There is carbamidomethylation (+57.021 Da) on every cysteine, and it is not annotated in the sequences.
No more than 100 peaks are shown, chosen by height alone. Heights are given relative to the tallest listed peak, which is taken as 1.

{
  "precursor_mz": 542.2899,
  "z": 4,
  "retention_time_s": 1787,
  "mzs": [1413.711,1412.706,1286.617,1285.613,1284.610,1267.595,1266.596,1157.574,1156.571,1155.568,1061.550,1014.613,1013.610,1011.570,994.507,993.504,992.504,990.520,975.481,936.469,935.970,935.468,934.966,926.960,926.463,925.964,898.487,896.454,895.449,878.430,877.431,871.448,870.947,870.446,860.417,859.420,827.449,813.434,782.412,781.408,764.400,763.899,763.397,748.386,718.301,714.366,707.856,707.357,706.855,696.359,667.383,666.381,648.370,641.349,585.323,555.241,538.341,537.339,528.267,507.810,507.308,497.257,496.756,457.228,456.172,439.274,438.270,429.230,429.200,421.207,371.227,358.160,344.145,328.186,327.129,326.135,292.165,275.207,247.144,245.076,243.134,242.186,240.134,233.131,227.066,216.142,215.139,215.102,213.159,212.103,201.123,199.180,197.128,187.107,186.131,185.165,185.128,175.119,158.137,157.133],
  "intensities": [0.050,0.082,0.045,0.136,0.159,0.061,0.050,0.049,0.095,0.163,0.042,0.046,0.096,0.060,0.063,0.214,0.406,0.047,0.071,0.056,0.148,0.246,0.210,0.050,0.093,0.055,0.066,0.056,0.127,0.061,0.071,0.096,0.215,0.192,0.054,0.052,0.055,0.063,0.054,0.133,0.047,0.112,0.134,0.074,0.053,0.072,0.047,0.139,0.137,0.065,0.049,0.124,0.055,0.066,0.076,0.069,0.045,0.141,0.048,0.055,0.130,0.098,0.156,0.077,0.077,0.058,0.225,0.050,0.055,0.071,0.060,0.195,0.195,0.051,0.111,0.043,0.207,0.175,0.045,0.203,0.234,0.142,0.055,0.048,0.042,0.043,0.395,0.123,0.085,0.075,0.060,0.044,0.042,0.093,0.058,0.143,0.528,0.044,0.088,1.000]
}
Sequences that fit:
  LALEDVLKEYPNDEVYKK | 0.99
PTMs: none | Matched intensity: 86% | Species: Acetivibrio thermocellus | Neutral mass: 2165.130 Da | Order taken from the database: L1-A2, D5-V6
Annotated peaks: 275.207 -> y2, 438.270 -> y3, 537.339 -> y4, 666.381 -> y5, 781.408 -> y6, 895.449 -> y7, 992.504 -> y8, 496.756 -> y8^2, 1155.568 -> y9, 1284.610 -> y10, 1412.706 -> y11, 706.855 -> y11^2, 763.397 -> y12^2, 870.446 -> y14^2, 934.966 -> y15^2, 185.128 -> b2, 641.349 -> b6, 1011.570 -> b9, 648.370 -> y5-18, 975.481 -> y8-17, 1266.596 -> y10-18, 925.964 -> y15-18^2, 157.133 -> a2, 185.165 -> internal-VL-28, 187.107 -> internal-DV-28, 212.103 -> internal-PN, 213.159 -> internal-VL, 215.102 -> internal-DV, 215.139 -> internal-LE-28, 227.066 -> internal-ED-18, 242.186 -> internal-LK, 243.134 -> internal-LE, 245.076 -> internal-ED, 292.165 -> internal-YK, 326.135 -> internal-EDV-18, 327.129 -> internal-PND, 328.186 -> internal-DVL, 344.145 -> internal-EDV, 358.160 -> internal-LED, 371.227 -> internal-LKE, 421.207 -> internal-KEY, 429.200 -> internal-ALED, 456.172 -> internal-PNDE, 457.228 -> internal-LEDV, 555.241 -> internal-PNDEV, 718.301 -> internal-PNDEVY, 158.137 -> a2 isotope, 186.131 -> b2 isotope, 216.142 -> internal-LE-28 isotope, 439.274 -> y3 isotope, 497.257 -> y8^2 isotope, 538.341 -> y4 isotope, 667.383 -> y5 isotope, 707.357 -> y11^2 isotope, 707.856 -> y11^2 2nd isotope, 763.899 -> y12^2 isotope, 764.400 -> y12^2 2nd isotope, 782.412 -> y6 isotope, 870.947 -> y14^2 isotope, 871.448 -> y14^2 2nd isotope, 896.454 -> y7 isotope, 926.463 -> y15-18^2 isotope, 926.960 -> y15-18^2 2nd isotope, 935.468 -> y15^2 isotope, 935.970 -> y15^2 2nd isotope, 936.469 -> y15^2 3rd isotope, 993.504 -> y8 isotope, 994.507 -> y8 2nd isotope, 1156.571 -> y9 isotope, 1157.574 -> y9 2nd isotope, 1267.595 -> y10-18 isotope, 1285.613 -> y10 isotope, 1286.617 -> y10 2nd isotope, 1413.711 -> y11 isotope

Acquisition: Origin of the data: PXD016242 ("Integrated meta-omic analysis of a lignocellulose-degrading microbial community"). The sample: organism: SEM1b microbial consortium (Ruminiclostridium thermocellum, Coprothermobacter proteolyticus, Methanothermobacter thermautotrophicus and others); material: cells from culture; medium: spruce cellulose medium; time: 13 h. Protein digestion was performed with trypsin. The instrument in this experiment was Q Exactive; ions were fragmented by HCD.